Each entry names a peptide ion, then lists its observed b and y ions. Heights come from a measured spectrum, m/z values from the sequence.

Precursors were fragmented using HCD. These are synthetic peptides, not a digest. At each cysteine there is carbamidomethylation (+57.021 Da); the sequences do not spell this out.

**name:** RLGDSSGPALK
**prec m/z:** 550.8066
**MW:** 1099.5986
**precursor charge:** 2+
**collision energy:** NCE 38
147.1128: 33 "y1+"
260.1969: 18 "y2+"
331.2340: 1 "y3+"
337.1668: 2 "b7++"
385.6932: 5 "b8++"
421.2118: 1 "b9++"
428.2867: 4 "y4+"
442.2408: 23 "b4+"
485.3082: 2 "y5+"
529.2729: 3 "b5+"
616.3049: 4 "b6+"
659.3723: 4 "y7+"
673.3264: 100 "b7+"
770.3792: 4 "b8+"
831.4207: 2 "y9+"
841.4163: 67 "b9+"
944.5048: 2 "y10+"
954.5003: 13 "b10+"

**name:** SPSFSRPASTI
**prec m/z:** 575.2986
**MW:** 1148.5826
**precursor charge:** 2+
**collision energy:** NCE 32
132.1019: 12 "y1+"
185.0921: 44 "b2+"
233.1496: 13 "y2+"
272.1241: 11 "b3+"
320.1816: 1 "y3+"
331.6665: 1 "b6++"
415.7114: 5 "b8++"
419.1925: 2 "b4+"
459.2274: 3 "b9++"
488.2715: 9 "y5+"
509.7513: 2 "b10++"
531.7825: 28 "y10++"
644.3726: 7 "y6+"
662.3256: 9 "b6+"
731.4046: 46 "y7+"
830.4155: 8 "b8+"
878.4730: 43 "y8+"
917.4476: 11 "b9+"
965.5051: 100 "y9+"
1018.4952: 8 "b10+"
1062.5579: 4 "y10+"

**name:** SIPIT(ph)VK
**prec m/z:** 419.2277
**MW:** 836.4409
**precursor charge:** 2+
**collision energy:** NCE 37
147.1128: 100 "y1+"
201.1234: 59 "b2+"
246.1812: 58 "y2+"
319.1697: 77 "y5++"
411.2602: 48 "b4+"
540.2793: 11 "y4+"
637.3320: 27 "y5+"

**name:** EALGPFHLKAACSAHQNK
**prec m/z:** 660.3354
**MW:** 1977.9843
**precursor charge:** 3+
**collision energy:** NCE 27
147.1128: 24 "y1+"
201.0870: 59 "b2+"
261.1557: 14 "y2+"
314.1711: 7 "b3+"
389.2143: 7 "y3+"
458.2087: 7 "y8++"
493.7273: 7 "y9++"
526.2732: 14 "y4+"
557.7747: 7 "y10++"
568.3166: 7 "b11++"
615.3137: 7 "b6+"
648.3319: 7 "b12++"
682.8463: 17 "y12++"
684.3423: 17 "y6+"
795.8959: 7 "b15++"
804.9068: 52 "y14++"
833.4175: 100 "y15++"
844.3730: 24 "y7+"
889.9596: 48 "y16++"
915.4101: 7 "y8+"
916.9467: 17 "b17++"
986.4473: 14 "y9+"
1114.5422: 10 "y10+"

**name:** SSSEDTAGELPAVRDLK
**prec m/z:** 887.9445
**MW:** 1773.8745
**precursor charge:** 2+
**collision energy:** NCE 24
147.1128: 16 "y1+"
260.1969: 69 "y2+"
375.2238: 5 "y3+"
391.1460: 6 "b4+"
506.1729: 10 "b5+"
531.3250: 17 "y4+"
607.2206: 12 "b6+"
630.3933: 8 "y5+"
635.3617: 24 "y12++"
678.2577: 8 "b7+"
692.8752: 13 "y13++"
757.3965: 12 "y14++"
758.3497: 9 "b15++"
798.4832: 100 "y7+"
800.9125: 15 "y15++"
814.8917: 14 "b16++"
844.4285: 8 "y16++"
864.3218: 16 "b9+"
911.5673: 42 "y8+"
977.4058: 20 "b10+"
1040.6099: 10 "y9+"
1097.6313: 54 "y10+"
1168.6685: 29 "y11+"
1269.7162: 14 "y12+"
1384.7430: 9 "y13+"
1515.6921: 51 "b15+"
1628.7762: 11 "b16+"

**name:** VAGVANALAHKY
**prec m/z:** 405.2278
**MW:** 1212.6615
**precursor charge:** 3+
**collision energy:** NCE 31
171.1128: 81 "b2+"
182.0812: 10 "y1+"
224.1212: 1 "y3++"
228.1343: 100 "b3+"
259.6397: 3 "y4++"
310.1761: 76 "y2+"
316.1818: 5 "y5++"
327.2027: 9 "b4+"
351.7003: 7 "y6++"
408.7218: 23 "y7++"
444.2403: 56 "y8++"
447.2350: 77 "y3+"
493.7745: 16 "y9++"
512.2827: 8 "b6+"
518.2722: 68 "y4+"
522.2853: 35 "y10++"
557.8038: 24 "y11++"
583.3198: 5 "b7+"
631.3562: 47 "y5+"
702.3933: 47 "y6+"
816.4363: 54 "y7+"
887.4734: 78 "y8+"
986.5418: 3 "y9+"
1043.5632: 2 "y10+"

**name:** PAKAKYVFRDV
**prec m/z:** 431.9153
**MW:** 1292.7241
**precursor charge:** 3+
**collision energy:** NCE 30
118.0863: 4 "y1+"
169.0972: 16 "b2+"
248.6657: 20 "b5++"
297.1921: 8 "b3+"
318.1792: 4 "y5++"
330.1974: 25 "b6++"
368.2292: 13 "b4+"
379.7316: 15 "b7++"
389.2143: 9 "y3+"
399.7109: 2 "y6++"
463.7584: 7 "y7++"
496.3242: 8 "b5+"
499.2769: 9 "y8++"
536.2827: 100 "y4+"
563.3244: 37 "y9++"
588.8298: 1 "b10++"
598.8430: 70 "y10++"
635.3511: 74 "y5+"
659.3875: 4 "b6+"
798.4145: 45 "y6+"
926.5094: 12 "y7+"
997.5466: 15 "y8+"

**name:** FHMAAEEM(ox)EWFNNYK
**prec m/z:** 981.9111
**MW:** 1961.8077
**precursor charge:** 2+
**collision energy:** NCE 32
147.1128: 5 "y1+"
285.1346: 100 "b2+"
310.1761: 13 "y2+"
416.1751: 29 "b3+"
424.2191: 9 "y3+"
487.2122: 5 "b4+"
538.2620: 12 "y4+"
558.2493: 4 "b5+"
574.2475: 4 "y8++"
685.3304: 16 "y5+"
687.2919: 6 "b6+"
816.3345: 4 "b7+"
871.4097: 12 "y6+"
908.3769: 5 "y14++"
908.8583: 7 "b14++"
963.3699: 3 "b8+"
1000.4523: 4 "y7+"
1092.4125: 5 "b9+"
1278.4918: 3 "b10+"
1539.6031: 3 "b12+"
1547.6471: 4 "y12+"
1678.6876: 4 "y13+"

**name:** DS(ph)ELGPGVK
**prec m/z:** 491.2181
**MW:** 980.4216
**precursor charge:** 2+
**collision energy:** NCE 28
147.1128: 17 "y1+"
246.1812: 3 "y2+"
283.0326: 4 "b2+"
285.6841: 2 "y6++"
303.2027: 3 "y3+"
400.2554: 17 "y4+"
412.0752: 7 "b3+"
457.2769: 100 "y5+"
570.3610: 62 "y6+"
699.4036: 12 "y7+"

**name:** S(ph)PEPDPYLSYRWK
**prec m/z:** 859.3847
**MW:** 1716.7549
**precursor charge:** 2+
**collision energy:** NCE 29
147.1128: 3 "y1+"
265.0584: 10 "b2+"
333.1921: 3 "y2+"
394.1010: 27 "b3+"
489.2932: 4 "y3+"
556.7980: 36 "y8++"
606.1807: 11 "b5+"
652.3566: 6 "y4+"
662.8379: 100 "y10++"
727.3591: 9 "y11++"
739.3886: 19 "y5+"
775.8856: 44 "y12++"
852.4727: 9 "y6+"
1015.5359: 4 "y7+"
1112.5887: 77 "y8+"
1227.6157: 4 "y9+"
1324.6685: 59 "y10+"

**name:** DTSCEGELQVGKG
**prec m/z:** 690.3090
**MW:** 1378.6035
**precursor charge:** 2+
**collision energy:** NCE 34
204.1343: 23 "y2+"
217.0819: 34 "b2+"
261.1557: 100 "y3+"
304.1139: 3 "b3+"
360.2242: 63 "y4+"
464.1446: 3 "b4+"
488.2827: 23 "y5+"
538.7557: 5 "y10++"
582.2717: 1 "y11++"
593.1872: 4 "b5+"
601.3668: 26 "y6+"
650.2086: 3 "b6+"
730.4094: 7 "y7+"
779.2512: 7 "b7+"
787.4308: 56 "y8+"
892.3353: 3 "b8+"
916.4734: 35 "y9+"
1020.3939: 2 "b9+"
1076.5040: 16 "y10+"
1163.5361: 16 "y11+"

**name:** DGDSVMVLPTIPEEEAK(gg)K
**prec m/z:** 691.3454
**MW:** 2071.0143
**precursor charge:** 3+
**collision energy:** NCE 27
147.1128: 9 "y1+"
173.0557: 4 "b2+"
288.0826: 11 "b3+"
375.1147: 8 "b4+"
389.2507: 4 "y2+"
460.2878: 6 "y3+"
472.7378: 78 "y7++"
474.1831: 8 "b5+"
589.3304: 6 "y4+"
605.2236: 10 "b6+"
628.3301: 46 "y10++"
684.8721: 22 "y11++"
704.2920: 12 "b7+"
718.3730: 13 "y5+"
799.9266: 6 "y13++"
817.3760: 16 "b8+"
847.4156: 8 "y6+"
944.4683: 100 "y7+"
1015.4765: 5 "b10+"
1255.6528: 22 "y10+"

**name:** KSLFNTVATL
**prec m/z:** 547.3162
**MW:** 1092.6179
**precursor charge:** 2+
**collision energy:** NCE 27
132.1019: 41 "y1+"
216.1343: 2 "b2+"
233.1496: 96 "y2+"
304.1867: 12 "y3+"
329.2183: 4 "b3+"
346.1923: 5 "b6++"
395.7265: 12 "b7++"
431.2451: 9 "b8++"
476.2867: 8 "b4+"
481.7689: 17 "b9++"
504.3028: 1 "y5+"
590.3297: 5 "b5+"
691.3774: 27 "b6+"
790.4457: 55 "b7+"
861.4828: 100 "b8+"
962.5306: 41 "b9+"

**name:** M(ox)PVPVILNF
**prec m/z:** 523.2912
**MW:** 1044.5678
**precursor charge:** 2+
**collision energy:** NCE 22
166.0863: 46 "y1+"
245.0954: 5 "b2+"
280.1292: 42 "y2+"
344.1638: 14 "b3+"
393.2133: 7 "y3+"
540.2850: 24 "b5+"
653.3691: 100 "b6+"
766.4532: 59 "b7+"
880.4961: 49 "b8+"